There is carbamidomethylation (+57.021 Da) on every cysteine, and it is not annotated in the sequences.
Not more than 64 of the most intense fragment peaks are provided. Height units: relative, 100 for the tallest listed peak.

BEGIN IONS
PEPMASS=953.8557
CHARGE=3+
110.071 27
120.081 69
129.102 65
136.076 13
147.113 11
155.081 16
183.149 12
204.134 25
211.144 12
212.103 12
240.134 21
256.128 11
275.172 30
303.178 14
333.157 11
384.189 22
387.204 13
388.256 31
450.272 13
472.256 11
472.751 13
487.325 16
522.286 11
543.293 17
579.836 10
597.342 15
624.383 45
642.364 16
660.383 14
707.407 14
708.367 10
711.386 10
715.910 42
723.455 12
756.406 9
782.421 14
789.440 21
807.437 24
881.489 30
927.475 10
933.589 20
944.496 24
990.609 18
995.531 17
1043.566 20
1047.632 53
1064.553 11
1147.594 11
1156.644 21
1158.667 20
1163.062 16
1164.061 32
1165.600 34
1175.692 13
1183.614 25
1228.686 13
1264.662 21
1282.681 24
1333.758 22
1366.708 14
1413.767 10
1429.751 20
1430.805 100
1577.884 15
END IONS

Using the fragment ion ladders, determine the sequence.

A neutral mass of 2858.545 Da follows from the precursor at m/z 953.8557 with charge 3+.

Start at 19.018 (water plus a proton) and follow the y series from the C-terminus:
y1 147.113: +128.095 = K
y2 204.134: +57.021 = G
y3 275.172: +71.038 = A
y4 388.256: +113.084 = L/I
y5 487.325: +99.069 = V
y6 624.383: +137.058 = H
y7 723.455: +99.072 = V
y9 933.589: +210.134 = a gap (could be L/I + P, in either order)
y10 990.609: +57.020 = G
y11 1047.632: +57.023 = G
y12 1175.692: +128.060 = Q
y14 1333.758: +158.066 = a gap (could be A + S, or G + T, in either order)
y15 1430.805: +97.047 = P
y16 1577.884: +147.079 = F
From the last y ion to the whole peptide (MH+): 1281.67 = a gap, not read here

b-ion ladder, read starting at the N-terminus, from a single proton (1.007):
b? 240.134: +239.127 = a gap, not read here
b? 450.272: +210.138 = a gap (could be L/I + P, in either order)
b? 597.342: +147.070 = F
b? 711.386: +114.044 = N
b? 782.421: +71.035 = A
b? 881.489: +99.068 = V
b? 995.531: +114.042 = N
b? 1183.614: +188.083 = a gap (could be S + T, in either order)
b? 1282.681: +99.067 = V
b? 1429.751: +147.070 = F

Partial sequence: {239.127}{210.138}FNAVN{188.083}VFP{158.066}QGG{210.134}VHVLAGK. L is written for L/I.

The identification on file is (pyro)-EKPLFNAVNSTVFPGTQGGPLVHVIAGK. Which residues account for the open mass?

(pyro)-EK weighs 239.127, for the gap of 239.127.
PL weighs 210.137, for the gap of 210.138.
ST weighs 188.080, for the gap of 188.083.
GT weighs 158.069, for the gap of 158.066.
PL weighs 210.137, for the gap of 210.134.
Its calculated mass is 2858.544 Da, and the precursor gives 2858.545.

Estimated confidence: 99%
Assignments:
mz,ion
110.071,immonium H
120.081,immonium F
129.102,y1-H2O
147.113,y1
155.081,int. PG
183.149,int. PL-CO
204.134,y2
211.144,int. PL
212.103,int. GGP
240.134,b2
256.128,int. PGT
275.172,y3
333.157,int. FNA
384.189,int. PGTQ
388.256,y4
450.272,b4
472.256,int. PLFN
487.325,y5
543.293,int. PLFNA
579.836,y12-NH3++
597.342,b5
624.383,y6
642.364,int. PLFNAV
711.386,b6
715.910,y15++
723.455,y7
782.421,b7
789.440,y16++
881.489,b8
933.589,y9
990.609,y10
995.531,b9
1047.632,y11
1064.553,b10-H2O
1158.667,y12-NH3
1165.600,b11-H2O
1175.692,y12
1183.614,b11
1264.662,b12-H2O
1282.681,b12
1333.758,y14
1429.751,b13
1430.805,y15
1577.884,y16